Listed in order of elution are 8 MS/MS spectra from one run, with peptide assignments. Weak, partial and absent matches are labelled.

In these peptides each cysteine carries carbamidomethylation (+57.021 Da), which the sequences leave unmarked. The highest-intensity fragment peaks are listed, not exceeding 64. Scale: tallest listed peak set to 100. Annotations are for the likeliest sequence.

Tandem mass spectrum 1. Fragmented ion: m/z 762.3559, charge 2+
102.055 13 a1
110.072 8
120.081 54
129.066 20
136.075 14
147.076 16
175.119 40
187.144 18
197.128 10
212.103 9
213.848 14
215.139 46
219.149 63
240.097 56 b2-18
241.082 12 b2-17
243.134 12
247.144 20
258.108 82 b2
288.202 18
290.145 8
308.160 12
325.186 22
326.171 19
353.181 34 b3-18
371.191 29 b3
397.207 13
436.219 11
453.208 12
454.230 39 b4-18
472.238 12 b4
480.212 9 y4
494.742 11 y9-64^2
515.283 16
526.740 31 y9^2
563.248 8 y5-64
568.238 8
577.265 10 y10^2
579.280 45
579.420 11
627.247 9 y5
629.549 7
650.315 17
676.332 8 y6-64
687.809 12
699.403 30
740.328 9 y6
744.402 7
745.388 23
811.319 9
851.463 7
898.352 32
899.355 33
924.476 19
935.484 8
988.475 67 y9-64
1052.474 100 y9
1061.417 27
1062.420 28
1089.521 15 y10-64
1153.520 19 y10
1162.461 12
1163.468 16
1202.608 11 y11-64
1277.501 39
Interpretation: EQLTPSQLM[Oxidation]GM[Oxidation]EK
Assignment confidence: 0.99
Could also be: none close

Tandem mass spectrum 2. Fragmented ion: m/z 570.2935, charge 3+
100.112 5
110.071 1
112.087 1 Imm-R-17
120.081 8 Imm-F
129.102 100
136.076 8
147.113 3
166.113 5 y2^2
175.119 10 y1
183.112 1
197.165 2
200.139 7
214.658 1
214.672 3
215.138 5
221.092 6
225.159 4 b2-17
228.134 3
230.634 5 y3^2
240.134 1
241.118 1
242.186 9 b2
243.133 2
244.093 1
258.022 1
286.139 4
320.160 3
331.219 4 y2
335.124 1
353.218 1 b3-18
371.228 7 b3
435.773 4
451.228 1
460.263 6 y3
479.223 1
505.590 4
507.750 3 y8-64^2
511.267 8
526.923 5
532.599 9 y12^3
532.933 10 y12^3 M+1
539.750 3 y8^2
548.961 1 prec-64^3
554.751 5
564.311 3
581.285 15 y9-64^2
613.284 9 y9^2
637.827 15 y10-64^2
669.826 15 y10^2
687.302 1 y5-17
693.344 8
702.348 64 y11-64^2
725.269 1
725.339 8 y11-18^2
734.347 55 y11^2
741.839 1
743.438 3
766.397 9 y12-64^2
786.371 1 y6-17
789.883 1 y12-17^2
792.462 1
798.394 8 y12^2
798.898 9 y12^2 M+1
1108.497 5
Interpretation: LKEIFM[Oxidation]QVEDERR
Assignment confidence: 0.99
Could also be: none close

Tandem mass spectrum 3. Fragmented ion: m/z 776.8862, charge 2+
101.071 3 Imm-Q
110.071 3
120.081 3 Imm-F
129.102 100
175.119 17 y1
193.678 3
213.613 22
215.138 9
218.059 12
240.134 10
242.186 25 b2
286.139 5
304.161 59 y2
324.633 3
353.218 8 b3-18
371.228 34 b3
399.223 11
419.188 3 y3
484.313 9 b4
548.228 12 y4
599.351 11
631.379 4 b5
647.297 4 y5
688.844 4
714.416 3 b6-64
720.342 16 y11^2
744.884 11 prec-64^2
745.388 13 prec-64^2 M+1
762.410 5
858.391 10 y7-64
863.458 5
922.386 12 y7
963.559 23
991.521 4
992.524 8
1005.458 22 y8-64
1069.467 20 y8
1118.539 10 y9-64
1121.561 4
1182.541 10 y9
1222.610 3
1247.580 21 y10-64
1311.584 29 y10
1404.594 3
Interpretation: LKEIFM[Oxidation]QVEDER
Assignment confidence: 0.99
Could also be: none close

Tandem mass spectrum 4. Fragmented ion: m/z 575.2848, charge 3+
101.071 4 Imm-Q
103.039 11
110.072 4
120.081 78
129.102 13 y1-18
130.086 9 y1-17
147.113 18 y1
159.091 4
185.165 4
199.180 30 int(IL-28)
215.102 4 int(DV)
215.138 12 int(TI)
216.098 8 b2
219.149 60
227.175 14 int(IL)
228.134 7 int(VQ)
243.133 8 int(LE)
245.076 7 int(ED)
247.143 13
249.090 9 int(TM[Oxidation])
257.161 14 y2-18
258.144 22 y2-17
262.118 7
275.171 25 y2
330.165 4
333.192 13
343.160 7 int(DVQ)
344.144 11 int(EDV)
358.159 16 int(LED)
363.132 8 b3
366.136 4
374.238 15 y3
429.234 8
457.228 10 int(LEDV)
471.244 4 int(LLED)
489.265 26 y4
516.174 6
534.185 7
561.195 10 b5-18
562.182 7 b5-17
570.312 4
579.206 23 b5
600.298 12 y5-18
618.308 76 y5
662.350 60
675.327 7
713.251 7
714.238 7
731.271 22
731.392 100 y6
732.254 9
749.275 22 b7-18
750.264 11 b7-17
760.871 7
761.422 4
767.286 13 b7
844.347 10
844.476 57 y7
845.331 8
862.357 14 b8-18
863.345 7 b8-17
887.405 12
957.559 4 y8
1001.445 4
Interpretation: NTM[Oxidation]TDSTILLEDVQK
Assignment confidence: 0.99
Could also be: none close

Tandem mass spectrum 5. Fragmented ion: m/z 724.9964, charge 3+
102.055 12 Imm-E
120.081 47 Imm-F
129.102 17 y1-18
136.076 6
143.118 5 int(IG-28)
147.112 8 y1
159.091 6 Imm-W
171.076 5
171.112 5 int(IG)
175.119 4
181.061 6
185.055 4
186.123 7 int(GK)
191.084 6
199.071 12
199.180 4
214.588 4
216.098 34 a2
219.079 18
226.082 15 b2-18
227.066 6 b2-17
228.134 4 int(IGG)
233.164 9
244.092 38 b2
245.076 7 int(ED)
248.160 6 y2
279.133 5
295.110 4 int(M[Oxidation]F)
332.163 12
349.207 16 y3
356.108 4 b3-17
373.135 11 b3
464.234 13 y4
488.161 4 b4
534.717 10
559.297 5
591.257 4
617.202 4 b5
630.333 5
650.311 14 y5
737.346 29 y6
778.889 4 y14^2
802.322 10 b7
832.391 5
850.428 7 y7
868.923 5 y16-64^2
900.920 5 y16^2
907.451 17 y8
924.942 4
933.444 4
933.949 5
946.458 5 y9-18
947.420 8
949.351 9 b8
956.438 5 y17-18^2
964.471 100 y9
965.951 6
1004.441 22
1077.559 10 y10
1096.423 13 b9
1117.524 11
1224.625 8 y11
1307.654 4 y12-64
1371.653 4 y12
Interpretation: NEEDEGKM[Oxidation]FIGGLSWDTTK
Assignment confidence: 0.99
Could also be: none close

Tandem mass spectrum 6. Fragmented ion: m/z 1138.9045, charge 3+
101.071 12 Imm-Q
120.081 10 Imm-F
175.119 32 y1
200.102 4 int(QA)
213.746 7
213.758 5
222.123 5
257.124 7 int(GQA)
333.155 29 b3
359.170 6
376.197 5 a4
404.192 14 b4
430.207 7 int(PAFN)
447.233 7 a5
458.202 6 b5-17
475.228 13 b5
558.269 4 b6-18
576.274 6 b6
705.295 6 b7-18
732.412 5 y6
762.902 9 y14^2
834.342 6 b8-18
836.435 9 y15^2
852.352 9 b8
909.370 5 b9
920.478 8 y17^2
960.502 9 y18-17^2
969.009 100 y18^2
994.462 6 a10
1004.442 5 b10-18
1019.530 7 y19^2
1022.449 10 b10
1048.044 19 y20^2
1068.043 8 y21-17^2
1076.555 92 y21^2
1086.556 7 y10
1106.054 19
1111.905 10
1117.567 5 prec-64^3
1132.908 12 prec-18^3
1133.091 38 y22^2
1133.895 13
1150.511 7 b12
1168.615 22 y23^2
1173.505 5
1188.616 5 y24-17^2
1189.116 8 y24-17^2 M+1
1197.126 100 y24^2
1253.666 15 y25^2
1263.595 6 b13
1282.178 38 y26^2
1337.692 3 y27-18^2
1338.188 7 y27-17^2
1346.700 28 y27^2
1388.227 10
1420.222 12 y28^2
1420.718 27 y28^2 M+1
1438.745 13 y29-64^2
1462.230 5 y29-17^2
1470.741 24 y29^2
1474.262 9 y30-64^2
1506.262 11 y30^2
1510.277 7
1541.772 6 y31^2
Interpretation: FGQAATM[Oxidation]EGIGAIGGTPPAFNRPAPGAEFAPNKR
Assignment confidence: 0.99
Could also be: none close

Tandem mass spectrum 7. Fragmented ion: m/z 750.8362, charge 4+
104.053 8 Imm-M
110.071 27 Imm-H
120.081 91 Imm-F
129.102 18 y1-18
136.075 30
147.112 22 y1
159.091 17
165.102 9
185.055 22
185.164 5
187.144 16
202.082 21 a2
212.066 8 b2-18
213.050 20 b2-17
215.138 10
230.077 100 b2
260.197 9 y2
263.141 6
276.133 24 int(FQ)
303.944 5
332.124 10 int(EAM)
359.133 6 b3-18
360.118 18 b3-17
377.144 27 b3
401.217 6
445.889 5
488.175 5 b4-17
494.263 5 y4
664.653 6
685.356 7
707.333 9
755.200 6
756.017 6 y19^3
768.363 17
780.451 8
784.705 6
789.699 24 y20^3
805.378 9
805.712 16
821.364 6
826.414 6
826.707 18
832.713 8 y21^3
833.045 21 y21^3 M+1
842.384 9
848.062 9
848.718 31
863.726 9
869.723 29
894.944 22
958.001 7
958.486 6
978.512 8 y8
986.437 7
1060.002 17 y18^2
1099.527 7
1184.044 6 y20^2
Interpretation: DNFQETM[Oxidation]EAMHIMGFSHEEILSM[Oxidation]LK
Assignment confidence: 0.75
Could also be: DNFQETMEAMHIM[Oxidation]GFSHEEILSM[Oxidation]LK (0.10); DNFQETMEAM[Oxidation]HIMGFSHEEILSM[Oxidation]LK (0.05)
The peaks do not settle the modification site.

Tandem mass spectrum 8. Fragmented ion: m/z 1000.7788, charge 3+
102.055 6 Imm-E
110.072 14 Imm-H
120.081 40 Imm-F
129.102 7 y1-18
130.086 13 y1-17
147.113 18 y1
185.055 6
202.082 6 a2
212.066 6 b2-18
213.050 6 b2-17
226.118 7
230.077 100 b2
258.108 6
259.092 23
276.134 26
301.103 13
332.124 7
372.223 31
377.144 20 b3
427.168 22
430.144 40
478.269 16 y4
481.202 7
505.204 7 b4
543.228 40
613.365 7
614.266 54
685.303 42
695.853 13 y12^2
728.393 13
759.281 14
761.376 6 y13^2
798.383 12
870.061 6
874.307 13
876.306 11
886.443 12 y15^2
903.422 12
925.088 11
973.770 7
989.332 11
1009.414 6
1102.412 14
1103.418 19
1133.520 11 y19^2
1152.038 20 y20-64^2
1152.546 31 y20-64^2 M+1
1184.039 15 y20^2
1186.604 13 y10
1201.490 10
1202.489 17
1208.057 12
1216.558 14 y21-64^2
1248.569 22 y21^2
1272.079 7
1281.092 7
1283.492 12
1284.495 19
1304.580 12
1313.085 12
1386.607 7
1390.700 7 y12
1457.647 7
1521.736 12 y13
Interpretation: DNFQETM[Oxidation]EAM[Oxidation]HIMGFSHEEILSMLK
Assignment confidence: 0.90
Could also be: none close

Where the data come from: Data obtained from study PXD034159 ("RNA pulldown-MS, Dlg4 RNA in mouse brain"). Source species: Mus musculus. Adult mouse brain lysate incubated with 5'-biotin RNA probes (A or m6A) on streptavidin-agarose, washed, eluted with free biotin; LC-MS/MS on Q Exactive HF, some runs by MudPIT. Conditions of this sample: material: brain lysate; extract: RNA pulldown eluate (biotin elution). Protein digestion was performed with trypsin. Data were collected on Q Exactive HF.